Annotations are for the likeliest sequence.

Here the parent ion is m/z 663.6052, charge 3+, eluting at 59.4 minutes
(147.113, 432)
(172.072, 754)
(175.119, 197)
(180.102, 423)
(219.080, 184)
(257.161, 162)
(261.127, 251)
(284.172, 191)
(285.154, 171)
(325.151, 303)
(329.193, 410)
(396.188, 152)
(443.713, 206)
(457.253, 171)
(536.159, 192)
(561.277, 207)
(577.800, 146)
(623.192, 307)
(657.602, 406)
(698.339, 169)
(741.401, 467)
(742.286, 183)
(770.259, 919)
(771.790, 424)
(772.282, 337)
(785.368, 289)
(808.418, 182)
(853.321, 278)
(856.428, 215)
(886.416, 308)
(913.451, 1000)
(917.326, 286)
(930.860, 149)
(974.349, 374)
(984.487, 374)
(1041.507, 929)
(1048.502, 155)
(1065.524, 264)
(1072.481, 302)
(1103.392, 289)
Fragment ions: [(147.113, "y1"), (284.172, "y2"), (443.713, "y7++"), (536.159, "b4"), (561.277, "y4"), (623.192, "b5"), (657.602, "p-H2O+++"), (698.339, "y5"), (770.259, "b6"), (771.790, "b13++"), (785.368, "y6"), (853.321, "b14++"), (886.416, "y7"), (917.326, "b7"), (974.349, "b8"), (1072.481, "y9"), (1103.392, "b9")]
Top hit: C(mmts)RDDSFFGETSHNYHK (confidence 99%)
Calculated monoisotopic mass: 1987.7941 Da
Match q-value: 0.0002
From protein: Matrin-3 (MATR3, P43243)
Location: 230-245
Organism: Homo sapiens
Order not shown by the fragments: C1-D4

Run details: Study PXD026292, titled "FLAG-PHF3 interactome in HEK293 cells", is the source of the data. Material from Homo sapiens was analysed. Digest: trypsin. Measured on Q Exactive (HCD).